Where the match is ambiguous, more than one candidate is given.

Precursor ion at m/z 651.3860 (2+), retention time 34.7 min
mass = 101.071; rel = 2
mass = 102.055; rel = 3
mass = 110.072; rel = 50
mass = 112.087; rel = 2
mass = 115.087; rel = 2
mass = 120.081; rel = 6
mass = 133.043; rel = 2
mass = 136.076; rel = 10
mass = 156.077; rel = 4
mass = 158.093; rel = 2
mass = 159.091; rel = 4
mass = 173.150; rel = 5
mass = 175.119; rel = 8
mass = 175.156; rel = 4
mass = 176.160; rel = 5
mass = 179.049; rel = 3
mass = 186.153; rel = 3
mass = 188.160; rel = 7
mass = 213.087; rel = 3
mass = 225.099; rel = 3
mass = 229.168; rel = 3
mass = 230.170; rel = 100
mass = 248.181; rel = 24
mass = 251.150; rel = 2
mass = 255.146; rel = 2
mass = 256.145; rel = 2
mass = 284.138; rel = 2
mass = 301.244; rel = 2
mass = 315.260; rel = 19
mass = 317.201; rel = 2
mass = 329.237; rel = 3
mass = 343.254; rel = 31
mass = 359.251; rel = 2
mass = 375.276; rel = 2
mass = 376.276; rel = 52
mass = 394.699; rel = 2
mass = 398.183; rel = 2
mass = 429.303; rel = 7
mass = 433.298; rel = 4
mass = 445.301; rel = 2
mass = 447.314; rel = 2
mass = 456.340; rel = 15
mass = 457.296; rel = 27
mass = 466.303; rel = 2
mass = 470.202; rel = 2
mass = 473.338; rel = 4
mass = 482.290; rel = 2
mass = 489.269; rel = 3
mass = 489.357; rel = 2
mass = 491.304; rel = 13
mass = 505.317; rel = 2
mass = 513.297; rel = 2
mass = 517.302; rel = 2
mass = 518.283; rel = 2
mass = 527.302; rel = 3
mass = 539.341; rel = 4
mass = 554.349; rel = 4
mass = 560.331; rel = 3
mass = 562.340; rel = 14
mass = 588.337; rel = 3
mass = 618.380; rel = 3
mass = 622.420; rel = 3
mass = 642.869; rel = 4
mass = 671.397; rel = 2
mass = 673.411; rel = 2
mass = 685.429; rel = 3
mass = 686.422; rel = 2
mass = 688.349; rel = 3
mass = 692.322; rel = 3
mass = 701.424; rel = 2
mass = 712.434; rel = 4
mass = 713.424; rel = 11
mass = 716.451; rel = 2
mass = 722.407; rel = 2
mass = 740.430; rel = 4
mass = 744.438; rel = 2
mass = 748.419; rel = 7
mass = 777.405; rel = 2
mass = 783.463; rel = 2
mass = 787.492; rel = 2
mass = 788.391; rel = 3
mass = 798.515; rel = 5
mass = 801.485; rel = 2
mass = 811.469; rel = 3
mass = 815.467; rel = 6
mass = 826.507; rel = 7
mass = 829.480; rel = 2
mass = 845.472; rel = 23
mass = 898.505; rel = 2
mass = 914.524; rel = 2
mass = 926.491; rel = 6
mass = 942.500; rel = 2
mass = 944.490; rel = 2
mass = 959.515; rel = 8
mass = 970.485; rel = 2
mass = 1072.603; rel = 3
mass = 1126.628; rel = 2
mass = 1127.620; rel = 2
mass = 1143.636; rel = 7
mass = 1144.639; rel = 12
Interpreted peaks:
376.28  y1 +K(+229.16)
491.30  y2 +D
562.34  y3 +A
748.42  y4 +W
845.47  y5 +P
959.52  y6 +N
343.25  b1 +(+229.16)-L
457.30  b2 +N
554.35  b3 +P
740.43  b4 +W
811.47  b5 +A
926.49  b6 +D
359.25  y1-NH3
315.26  a1
429.30  a2
712.43  a4
898.51  a6
642.87  p-NH3++
398.18  NPW internal
470.20  PWAD internal
159.09  imm(W)
230.17  intact tag
Likeliest peptide: (+229.16)-LNPWADK(+229.16)
How sure: near certain
Calculated mass: 1300.7545 Da | Explained intensity: 51% | Cleavages seen: 6 of 6 | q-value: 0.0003 | Protein match: Patatin-like phospholipase domain-containing protein 6 (PNPLA6, Q8IY17) | Position in protein: 1184-1190 | Taxon: Homo sapiens | Precursor neutral mass: 1300.757 Da

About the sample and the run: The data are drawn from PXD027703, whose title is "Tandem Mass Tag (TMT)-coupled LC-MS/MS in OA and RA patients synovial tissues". The sample originates from Homo sapiens. The sample: run type: fraction series; material: synovial tissue; mixed groups: rheumatoid arthritis pools and osteoarthritis pools; extract: high pH reversed-phase peptide fraction. The proteins had been digested by trypsin. Fragment spectra were generated by HCD and measured on Q Exactive.